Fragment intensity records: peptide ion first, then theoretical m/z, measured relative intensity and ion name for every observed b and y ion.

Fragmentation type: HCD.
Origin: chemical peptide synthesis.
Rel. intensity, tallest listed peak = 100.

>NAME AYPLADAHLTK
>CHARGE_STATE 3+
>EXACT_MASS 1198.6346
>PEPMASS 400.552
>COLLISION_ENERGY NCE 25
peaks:
147.11: 6 <y1+>
235.11: 20 <b2+>
248.16: 6 <y2+>
285.17: 11 <y5++>
342.69: 1 <y6++>
361.24: 4 <y3+>
378.21: 8 <y7++>
434.75: 10 <y8++>
483.27: 100 <y9++>
498.30: 2 <y4+>
564.81: 1 <y10++>
569.34: 8 <y5+>
684.37: 9 <y6+>
755.40: 44 <y7+>
868.49: 16 <y8+>

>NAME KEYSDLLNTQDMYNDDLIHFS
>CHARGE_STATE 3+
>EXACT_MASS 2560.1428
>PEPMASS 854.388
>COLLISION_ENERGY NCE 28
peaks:
106.05: 5 <y1+>
253.12: 13 <y2+>
258.14: 5 <b2+>
390.18: 100 <y3+>
421.21: 15 <b3+>
482.24: 9 <b8++>
503.26: 24 <y4+>
508.24: 9 <b4+>
532.77: 33 <b9++>
562.26: 15 <y9++>
616.35: 18 <y5+>
623.27: 29 <b5+>
627.78: 6 <y10++>
654.31: 42 <b11++>
731.37: 23 <y6+>
736.35: 68 <b6+>
749.32: 10 <y12++>
846.40: 36 <y7+>
849.44: 97 <b7+>
960.44: 88 <y8+>
963.48: 55 <b8+>
1064.53: 18 <b9+>
1123.51: 73 <y9+>
1192.58: 8 <b10+>
1254.55: 20 <y10+>
1307.61: 24 <b11+>
1369.57: 27 <y11+>
1438.65: 11 <b12+>

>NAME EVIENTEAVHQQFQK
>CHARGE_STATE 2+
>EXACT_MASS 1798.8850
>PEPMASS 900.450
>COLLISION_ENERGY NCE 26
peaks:
147.11: 10 <y1+>
229.12: 55 <b2+>
275.17: 17 <y2+>
342.20: 23 <b3+>
422.24: 23 <y3+>
471.24: 13 <b4+>
493.26: 5 <y8++>
550.30: 19 <y4+>
585.29: 5 <b5+>
608.31: 6 <y10++>
665.33: 26 <y11++>
678.36: 30 <y5+>
686.34: 13 <b6+>
729.85: 55 <y12++>
763.37: 5 <b13++>
786.39: 92 <y13++>
815.42: 100 <y6+>
827.40: 9 <b14++>
835.93: 7 <y14++>
886.42: 13 <b8+>
914.48: 42 <y7+>
985.52: 53 <y8+>
1114.56: 35 <y9+>
1122.54: 18 <b10+>
1215.61: 38 <y10+>
1250.60: 15 <b11+>
1329.65: 45 <y11+>
1378.66: 18 <b12+>
1458.70: 38 <y12+>
1525.73: 18 <b13+>
1571.78: 9 <y13+>
1653.79: 6 <b14+>

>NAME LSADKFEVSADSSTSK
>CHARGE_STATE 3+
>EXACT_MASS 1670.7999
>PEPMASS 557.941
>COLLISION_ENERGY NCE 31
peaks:
147.11: 21 <y1+>
201.12: 36 <b2+>
234.14: 11 <y2+>
258.14: 5 <b5++>
335.19: 6 <y3+>
387.19: 4 <b4+>
391.68: 3 <y8++>
396.20: 5 <b7++>
422.22: 11 <y4+>
489.25: 4 <b9++>
509.26: 36 <y5+>
515.28: 5 <b5+>
624.28: 49 <y6+>
643.32: 15 <y12++>
662.35: 8 <b6+>
695.32: 44 <y7+>
700.83: 16 <y13++>
736.35: 53 <y14++>
779.87: 100 <y15++>
782.35: 80 <y8+>
791.39: 32 <b7+>
881.42: 23 <y9+>
890.46: 14 <b8+>
1010.46: 19 <y10+>
1157.53: 20 <y11+>

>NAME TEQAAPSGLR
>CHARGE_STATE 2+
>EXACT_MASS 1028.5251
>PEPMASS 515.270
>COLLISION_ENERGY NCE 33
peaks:
175.12: 7 <y1+>
231.10: 37 <b2+>
265.16: 24 <y5++>
288.20: 1 <y2+>
300.68: 4 <y6++>
345.22: 3 <y3+>
359.16: 19 <b3+>
400.22: 3 <y8++>
430.19: 11 <b4+>
432.26: 7 <y4+>
501.23: 3 <b5+>
529.31: 100 <y5+>
598.28: 1 <b6+>
600.35: 50 <y6+>
671.38: 66 <y7+>
685.32: 1 <b7+>
799.44: 51 <y8+>
928.48: 2 <y9+>

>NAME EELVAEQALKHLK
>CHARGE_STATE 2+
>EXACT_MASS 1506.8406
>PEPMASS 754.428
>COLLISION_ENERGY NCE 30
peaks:
147.11: 12 <y1+>
259.09: 77 <b2+>
260.20: 17 <y2+>
372.18: 74 <b3+>
397.26: 33 <y3+>
471.24: 15 <b4+>
519.31: 15 <y9++>
525.35: 22 <y4+>
542.28: 9 <b5+>
568.84: 17 <y10++>
624.83: 7 <b11++>
625.39: 29 <y11++>
638.43: 14 <y5+>
671.32: 6 <b6+>
681.37: 10 <b12++>
689.91: 3 <y12++>
709.47: 19 <y6+>
837.53: 18 <y7+>
870.42: 9 <b8+>
966.57: 42 <y8+>
983.50: 3 <b9+>
1037.61: 100 <y9+>
1136.68: 29 <y10+>
1249.76: 9 <y11+>
1361.74: 2 <b12+>

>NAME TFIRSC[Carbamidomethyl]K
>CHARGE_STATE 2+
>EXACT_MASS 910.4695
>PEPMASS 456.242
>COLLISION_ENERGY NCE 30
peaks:
147.11: 100 <y1+>
249.12: 18 <b2+>
405.72: 24 <y6++>
550.28: 23 <y4+>
663.36: 70 <y5+>
765.37: 22 <b6+>

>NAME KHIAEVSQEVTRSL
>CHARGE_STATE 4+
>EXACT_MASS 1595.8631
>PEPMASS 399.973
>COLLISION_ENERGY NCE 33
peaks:
110.07: 19 <imm(H)>
127.09: 7 <b3+++>
132.10: 19 <y1+>
219.13: 7 <y2+>
225.64: 1 <b4++>
238.65: 1 <y4++>
266.16: 8 <b2+>
288.18: 1 <y5++>
290.17: 4 <b5++>
339.70: 11 <b6++>
375.24: 10 <y3+>
379.25: 7 <b3+>
383.22: 9 <b7++>
447.25: 4 <b8++>
450.28: 4 <b4+>
476.28: 100 <y4+>
489.26: 2 <b13+++>
575.35: 31 <y5+>
579.32: 15 <b5+>
666.36: 5 <y12++>
678.39: 11 <b6+>
704.39: 9 <y6+>
765.43: 3 <b7+>
893.48: 3 <b8+>

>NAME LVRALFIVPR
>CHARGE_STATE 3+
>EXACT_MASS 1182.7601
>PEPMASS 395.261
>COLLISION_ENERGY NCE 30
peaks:
136.59: 3 <y2++>
175.12: 47 <y1+>
185.13: 1 <b3++>
186.12: 1 <y3++>
213.16: 6 <b2+>
220.65: 1 <b4++>
272.17: 100 <y2+>
277.19: 4 <b5++>
369.26: 10 <b3+>
371.24: 90 <y3+>
440.30: 18 <b4+>
484.32: 86 <y4+>
486.31: 20 <y8++>
535.85: 29 <y9++>
553.38: 61 <b5+>
631.39: 22 <y5+>
700.45: 85 <b6+>
813.53: 25 <b7+>

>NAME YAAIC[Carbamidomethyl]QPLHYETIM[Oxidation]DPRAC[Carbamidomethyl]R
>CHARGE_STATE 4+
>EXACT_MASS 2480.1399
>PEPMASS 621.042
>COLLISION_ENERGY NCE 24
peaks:
235.11: 47 <b2+>
306.14: 27 <b3+>
330.17: 77 <y5++>
419.23: 4 <b4+>
522.24: 2 <y12+++>
568.27: 1 <y9++>
579.26: 1 <b5+>
592.28: 11 <y14+++>
632.79: 1 <y10++>
634.97: 5 <y15+++>
659.34: 2 <y5+>
688.31: 69 <y16+++>
707.32: 2 <b6+>
714.32: 4 <y11++>
726.01: 35 <y17+++>
749.69: 100 <y18+++>
773.37: 29 <y19+++>
774.37: 11 <y6+>
782.85: 4 <y12++>
887.92: 12 <y14++>
911.91: 2 <b15++>
1031.97: 2 <y16++>

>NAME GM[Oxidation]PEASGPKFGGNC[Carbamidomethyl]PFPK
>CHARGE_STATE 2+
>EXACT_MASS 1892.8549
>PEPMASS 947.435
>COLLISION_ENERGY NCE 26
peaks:
205.06: 6 <b2+>
244.17: 32 <y2+>
488.29: 10 <y4+>
502.20: 6 <b5+>
589.23: 5 <b6+>
646.25: 2 <b7+>
648.32: 3 <y5+>
653.32: 3 <y12++>
696.84: 7 <y13++>
703.79: 2 <b14++>
732.36: 13 <y14++>
752.32: 2 <b15++>
825.86: 7 <b16++>
845.41: 100 <y16++>
876.40: 7 <y8+>
1023.47: 7 <y9+>
1248.62: 8 <y11+>
1305.64: 9 <y12+>
1392.67: 9 <y13+>
1406.58: 2 <b14+>
1463.71: 5 <y14+>
1650.70: 4 <b16+>

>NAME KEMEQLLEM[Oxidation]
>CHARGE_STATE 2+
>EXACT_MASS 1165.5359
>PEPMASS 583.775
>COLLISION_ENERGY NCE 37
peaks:
166.05: 100 <y1+>
258.14: 7 <b2+>
259.62: 1 <b4++>
295.10: 19 <y2+>
323.65: 2 <b5++>
380.19: 1 <b6++>
389.19: 4 <b3+>
408.18: 6 <y3+>
518.23: 8 <b4+>
521.26: 1 <y4+>
646.29: 17 <b5+>
759.37: 20 <b6+>
872.45: 6 <b7+>
1001.50: 2 <b8+>

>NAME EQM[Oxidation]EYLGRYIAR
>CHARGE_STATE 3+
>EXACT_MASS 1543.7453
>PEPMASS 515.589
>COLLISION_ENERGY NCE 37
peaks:
175.12: 76 <y1+>
246.16: 12 <y2+>
258.11: 9 <b2+>
359.24: 10 <y3+>
368.22: 76 <y6++>
424.76: 98 <y7++>
506.29: 91 <y8++>
522.30: 31 <y4+>
570.81: 100 <y9++>
644.33: 16 <y10++>

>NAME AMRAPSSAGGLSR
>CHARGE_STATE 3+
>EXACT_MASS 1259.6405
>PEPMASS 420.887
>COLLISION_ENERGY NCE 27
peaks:
175.12: 5 <y1+>
188.12: 2 <y3++>
203.08: 1 <b2+>
215.62: 2 <b4++>
216.63: 1 <y4++>
245.14: 2 <y5++>
262.15: 13 <y2+>
264.14: 6 <b5++>
280.66: 3 <y6++>
307.66: 3 <b6++>
324.18: 1 <y7++>
351.17: 7 <b7++>
359.19: 3 <b3+>
375.24: 8 <y3+>
386.69: 3 <b8++>
416.22: 2 <y9++>
430.22: 10 <b4+>
432.26: 24 <y4+>
443.71: 1 <b10++>
489.28: 100 <y5+>
500.26: 1 <b11++>
527.28: 1 <b5+>
529.79: 8 <y11++>
560.32: 20 <y6+>
595.31: 6 <y12++>
614.31: 10 <b6+>
647.35: 9 <y7+>
701.34: 21 <b7+>
734.38: 3 <y8+>
772.38: 4 <b8+>
829.40: 1 <b9+>
886.42: 1 <b10+>